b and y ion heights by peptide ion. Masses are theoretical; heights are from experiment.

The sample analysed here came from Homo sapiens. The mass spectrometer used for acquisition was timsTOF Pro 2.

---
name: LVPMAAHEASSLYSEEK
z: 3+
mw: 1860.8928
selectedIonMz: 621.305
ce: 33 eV
mass_to_charge: [213.1598, 276.1554, 384.6924, 492.2300, 640.2937, 655.2933, 675.8123, 711.3308, 776.8510, 825.3774, 855.4094, 942.4415, 1013.4786, 1142.5211, 1279.5801]
h: [45, 57, 26, 36, 77, 31, 9, 29, 46, 100, 9, 60, 21, 32, 24]
ion: ["b2", "y2", "y6²⁺", "y4", "y11²⁺", "y5", "y12²⁺", "y13²⁺", "y14²⁺", "y15²⁺", "y7", "y8", "y9", "y10", "y11"]

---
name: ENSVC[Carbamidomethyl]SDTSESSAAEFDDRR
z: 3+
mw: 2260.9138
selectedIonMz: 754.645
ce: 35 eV
mass_to_charge: [244.0928, 281.1406, 331.1248, 331.2201, 430.1932, 446.2470, 454.7147, 577.2653, 685.3026, 735.8264, 793.3399, 836.8559, 908.4221, 916.8712, 966.4054, 1009.9214]
h: [74, 69, 56, 61, 17, 36, 57, 75, 76, 72, 100, 99, 38, 88, 97, 81]
ion: ["b2", "y4²⁺", "b3", "y2", "b4", "y3", "y7²⁺", "y10²⁺", "y12²⁺", "y13²⁺", "y14²⁺", "y15²⁺", "y7", "y16²⁺", "y17²⁺", "y18²⁺"]

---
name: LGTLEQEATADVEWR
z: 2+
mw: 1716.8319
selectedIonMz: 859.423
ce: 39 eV
mass_to_charge: [272.1605, 361.1983, 385.2445, 490.2408, 514.2872, 589.3093, 642.3457, 704.3362, 771.3883, 775.3734, 842.4254, 876.4210, 943.4731, 947.4581, 1014.5102, 1076.5007, 1204.5593, 1333.6019]
h: [100, 18, 22, 9, 42, 30, 21, 24, 48, 23, 17, 42, 8, 36, 45, 16, 10, 21]
ion: ["b3", "y2", "b4", "y3", "b5", "y4", "b6", "y5", "b7", "y6", "b8", "y7", "b9", "y8", "b10", "y9", "y10", "y11"]

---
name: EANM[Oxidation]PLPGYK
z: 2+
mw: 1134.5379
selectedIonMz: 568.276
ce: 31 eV
mass_to_charge: [310.1761, 315.1299, 367.1976, 462.1653, 464.2504, 559.2181, 577.3344, 672.3021, 674.3872, 821.4226, 826.3763, 935.4655, 989.4397]
h: [6, 14, 12, 15, 100, 4, 5, 8, 77, 13, 2, 4, 5]
ion: ["y2", "b3", "y3", "b4", "y4", "b5", "y5", "b6", "y6", "y7", "b8", "y8", "b9"]

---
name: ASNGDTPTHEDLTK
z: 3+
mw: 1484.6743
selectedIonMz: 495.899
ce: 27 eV
mass_to_charge: [248.1605, 361.2445, 371.6901, 470.7404, 476.2715, 521.2642, 578.7776, 605.3141, 607.2884, 664.3099, 707.8259, 742.3730, 843.4207, 940.4734, 1041.5211]
h: [45, 24, 35, 100, 48, 40, 21, 22, 24, 50, 47, 55, 36, 63, 10]
ion: ["y2", "y3", "y6²⁺", "y8²⁺", "y4", "y9²⁺", "y10²⁺", "y5", "y11²⁺", "y12²⁺", "y13²⁺", "y6", "y7", "y8", "y9"]

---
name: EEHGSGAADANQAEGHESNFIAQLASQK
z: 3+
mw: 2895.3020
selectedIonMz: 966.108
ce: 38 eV
mass_to_charge: [396.1514, 433.2405, 453.1729, 668.2634, 674.3832, 736.8782, 739.3005, 745.4203, 845.8380, 858.5043, 865.4288, 986.4796, 1021.9982, 1076.4518, 1167.4661, 1251.0862]
h: [32, 77, 55, 79, 15, 40, 40, 52, 67, 37, 37, 100, 42, 70, 16, 30]
ion: ["b3", "y4", "b4", "b7", "y6", "y13²⁺", "b8", "y7", "b17²⁺", "y8", "y16²⁺", "y18²⁺", "y19²⁺", "b21²⁺", "b12", "y25²⁺"]

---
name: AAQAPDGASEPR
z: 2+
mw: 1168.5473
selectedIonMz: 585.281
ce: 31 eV
mass_to_charge: [271.1401, 272.1717, 342.1772, 828.3846, 899.4218]
h: [23, 49, 79, 100, 49]
ion: ["b3", "y2", "b4", "y8", "y9"]

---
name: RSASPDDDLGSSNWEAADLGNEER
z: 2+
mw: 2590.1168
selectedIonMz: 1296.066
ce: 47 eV
mass_to_charge: [614.2892, 717.3526, 729.3162, 832.3795, 844.3431]
h: [100, 22, 59, 36, 38]
ion: ["b6", "y6", "b7", "y7", "b8"]

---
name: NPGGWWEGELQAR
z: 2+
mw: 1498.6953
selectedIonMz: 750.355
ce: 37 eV
mass_to_charge: [212.1030, 246.1561, 269.1244, 326.1459, 374.2146, 487.2987, 512.2252, 616.3413, 673.3628, 698.3045, 802.4053, 827.3471, 988.4847, 1126.4952, 1174.5640, 1231.5854]
h: [100, 44, 70, 30, 53, 30, 65, 28, 81, 58, 39, 28, 56, 14, 13, 29]
ion: ["b2", "y2", "b3", "b4", "y3", "y4", "b5", "y5", "y6", "b6", "y7", "b7", "y8", "b10", "y9", "y10"]

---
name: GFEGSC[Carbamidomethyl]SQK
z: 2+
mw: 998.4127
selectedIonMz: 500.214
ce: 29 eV
mass_to_charge: [334.1397, 362.2034, 522.2341, 609.2661, 666.2875, 795.3301]
h: [40, 17, 22, 45, 100, 54]
ion: ["b3", "y3", "y4", "y5", "y6", "y7"]

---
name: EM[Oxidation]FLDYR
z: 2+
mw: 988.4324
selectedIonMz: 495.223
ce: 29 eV
mass_to_charge: [277.0853, 338.1823, 424.1537, 453.2092, 566.2933, 713.3617, 860.3971]
h: [13, 100, 10, 46, 37, 84, 18]
ion: ["b2", "y2", "b3", "y3", "y4", "y5", "y6"]

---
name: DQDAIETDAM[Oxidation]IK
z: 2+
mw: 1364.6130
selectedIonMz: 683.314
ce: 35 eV
mass_to_charge: [244.0928, 260.1969, 359.1198, 407.2323, 430.1569, 478.2694, 543.2409, 593.2963, 672.2835, 694.3440, 823.3866, 936.4706, 1007.5078, 1106.4307, 1122.5347]
h: [26, 20, 100, 6, 69, 27, 27, 17, 26, 30, 51, 13, 22, 14, 22]
ion: ["b2", "y2", "b3", "y3", "b4", "y4", "b5", "y5", "b6", "y6", "y7", "y8", "y9", "b10", "y10"]

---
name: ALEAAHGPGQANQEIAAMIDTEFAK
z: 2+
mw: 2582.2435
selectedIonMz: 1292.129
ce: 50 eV
mass_to_charge: [494.2609, 593.3042, 595.3086, 710.3356, 823.4196, 932.4584, 954.4601, 1003.4955, 1096.5343, 1117.5385, 1374.6396]
h: [100, 76, 86, 22, 71, 57, 22, 45, 65, 47, 49]
ion: ["y4", "b6", "y5", "y6", "y7", "b10", "y8", "b11", "y10", "b12", "b14"]

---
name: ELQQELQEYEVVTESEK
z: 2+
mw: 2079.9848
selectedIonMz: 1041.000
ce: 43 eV
mass_to_charge: [243.1339, 276.1554, 363.1874, 371.1925, 492.2300, 499.2511, 593.2777, 628.2937, 692.3461, 741.3777, 791.4146, 869.4363, 920.4571, 998.4789, 1083.5205, 1161.5422, 1212.5630, 1290.5848, 1340.6216, 1389.6532, 1453.7057, 1488.7217, 1582.7483]
h: [12, 9, 70, 60, 27, 37, 100, 59, 86, 58, 33, 37, 21, 25, 25, 8, 22, 5, 15, 9, 8, 5, 2]
ion: ["b2", "y2", "y3", "b3", "y4", "b4", "y5", "b5", "y6", "b6", "y7", "b7", "y8", "b8", "y9", "b9", "y10", "b10", "y11", "b11", "y12", "b12", "y13"]